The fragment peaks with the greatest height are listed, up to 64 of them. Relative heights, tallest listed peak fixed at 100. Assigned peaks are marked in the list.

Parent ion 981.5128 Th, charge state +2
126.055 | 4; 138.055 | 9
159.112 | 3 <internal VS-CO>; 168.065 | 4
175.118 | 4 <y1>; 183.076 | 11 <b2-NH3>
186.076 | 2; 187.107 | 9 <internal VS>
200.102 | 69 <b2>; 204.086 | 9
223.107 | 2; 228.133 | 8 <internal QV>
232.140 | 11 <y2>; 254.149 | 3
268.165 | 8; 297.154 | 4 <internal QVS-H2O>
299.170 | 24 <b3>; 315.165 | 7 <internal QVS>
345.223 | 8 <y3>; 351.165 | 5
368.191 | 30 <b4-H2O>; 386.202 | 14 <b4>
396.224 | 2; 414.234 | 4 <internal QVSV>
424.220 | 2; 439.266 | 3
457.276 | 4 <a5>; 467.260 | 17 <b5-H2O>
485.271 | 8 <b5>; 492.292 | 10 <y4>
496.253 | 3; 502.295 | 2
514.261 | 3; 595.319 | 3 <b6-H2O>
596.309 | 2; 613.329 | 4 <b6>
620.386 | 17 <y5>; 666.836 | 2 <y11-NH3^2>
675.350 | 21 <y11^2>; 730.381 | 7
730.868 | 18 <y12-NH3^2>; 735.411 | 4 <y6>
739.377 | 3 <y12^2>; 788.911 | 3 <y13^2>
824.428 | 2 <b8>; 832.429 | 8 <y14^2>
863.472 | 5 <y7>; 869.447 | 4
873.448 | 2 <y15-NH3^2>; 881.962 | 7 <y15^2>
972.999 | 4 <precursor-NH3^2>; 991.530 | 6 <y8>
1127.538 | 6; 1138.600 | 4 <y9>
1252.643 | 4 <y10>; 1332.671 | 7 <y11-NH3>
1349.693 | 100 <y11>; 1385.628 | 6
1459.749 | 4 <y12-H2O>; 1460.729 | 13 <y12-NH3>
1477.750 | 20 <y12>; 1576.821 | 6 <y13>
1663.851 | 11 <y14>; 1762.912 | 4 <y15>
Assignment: AQVSVQPNFQQDKFLGR
Confidence: high
Modified residues: none
Formula: C87H136N26O26
Calculated monoisotopic mass: 1961.0119 Da
Precursor error: -0.4 ppm
Share of listed intensity explained: 86%
Protein: Prostaglandin-H2 D-isomerase (PTGDS, P41222)
Protein positions: 26-42
Protein's organism: Homo sapiens
Residues the ladder does not order: A1-Q2

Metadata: Biological source: Homo sapiens. Ion dissociation was performed by HCD.